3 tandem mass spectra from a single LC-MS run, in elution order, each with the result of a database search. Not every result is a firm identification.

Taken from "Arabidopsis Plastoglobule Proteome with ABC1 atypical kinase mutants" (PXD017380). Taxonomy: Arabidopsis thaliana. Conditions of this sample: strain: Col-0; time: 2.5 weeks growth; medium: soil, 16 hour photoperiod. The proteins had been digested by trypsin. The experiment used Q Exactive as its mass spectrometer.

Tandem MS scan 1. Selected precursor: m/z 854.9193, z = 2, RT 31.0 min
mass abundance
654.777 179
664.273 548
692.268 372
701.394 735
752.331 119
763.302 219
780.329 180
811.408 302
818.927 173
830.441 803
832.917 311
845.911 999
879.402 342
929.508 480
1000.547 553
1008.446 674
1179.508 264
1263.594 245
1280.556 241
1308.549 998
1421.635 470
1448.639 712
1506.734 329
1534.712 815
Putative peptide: NEGRDLAVEGNEIIR with an aluminium ion in place of three protons (+23.958 Da); the site is not settled [0.90]
Protein's organism: Arabidopsis thaliana | Measured neutral mass: 1707.824 Da
Ion assignments: 701.39 is y6, 830.44 is y7, 929.51 is y8, 1000.55 is y9, 780.33 is b7, 879.40 is b8, 1008.45 is b9, 1179.51 is b11, 1308.55 is b12, 654.78 is b12^2, 1421.64 is b13, 1534.71 is b14, 692.27 is b6-17, 763.30 is b7-17, 752.33 is a7, 1280.56 is a12, 845.91 is p-18^2

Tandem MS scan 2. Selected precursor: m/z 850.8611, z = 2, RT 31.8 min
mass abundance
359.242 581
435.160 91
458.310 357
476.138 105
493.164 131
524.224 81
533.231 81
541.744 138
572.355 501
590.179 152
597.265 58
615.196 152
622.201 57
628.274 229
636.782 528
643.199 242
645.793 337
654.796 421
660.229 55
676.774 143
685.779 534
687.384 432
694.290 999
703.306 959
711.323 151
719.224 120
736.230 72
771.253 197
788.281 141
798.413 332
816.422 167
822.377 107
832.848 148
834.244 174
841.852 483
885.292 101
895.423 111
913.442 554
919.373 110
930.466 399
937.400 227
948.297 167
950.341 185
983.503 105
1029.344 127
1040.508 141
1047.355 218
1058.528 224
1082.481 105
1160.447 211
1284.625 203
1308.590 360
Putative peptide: DYNPEQNEDNVLAR, carrying an aluminium ion in place of three protons (+23.958 Da) at an undetermined site [0.90]
Measured neutral mass: 1699.708 Da
Ion assignments: 359.24 is y3, 458.31 is y4, 572.36 is y5, 687.38 is y6, 816.42 is y7, 930.47 is y8, 1058.53 is y9, 1308.59 is y11, 654.80 is y11^2, 643.20 is b5, 771.25 is b6, 885.29 is b7, 798.41 is y7-18, 913.44 is y8-17, 1040.51 is y9-18, 597.27 is y10-18^2, 645.79 is y11-18^2, 703.31 is y12-17^2, 841.85 is p-18^2, 493.16 is NPE[Cation:Al]Q internal

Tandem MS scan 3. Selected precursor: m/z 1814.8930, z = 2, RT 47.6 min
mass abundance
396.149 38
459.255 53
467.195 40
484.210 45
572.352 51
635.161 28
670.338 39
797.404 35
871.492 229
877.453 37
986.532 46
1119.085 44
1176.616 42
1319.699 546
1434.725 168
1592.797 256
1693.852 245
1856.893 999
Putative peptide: QSQSAPLTVEEQIM[Oxidation]TIYTGTN[Deamidated]GYLDGLEIGQVR [0.80] / QSQSAP[Oxidation]LTVEEQIMTIYTGTN[Deamidated]GYLDGLEIGQVR [0.10]
Protein's organism: Arabidopsis thaliana | Measured neutral mass: 3627.771 Da
Ion assignments (best match): 572.35 is y5, 871.49 is y8, 986.53 is y9, 1319.70 is y12, 1434.73 is y13, 1592.80 is y15, 1693.85 is y16, 1856.89 is y17, 484.21 is b5-18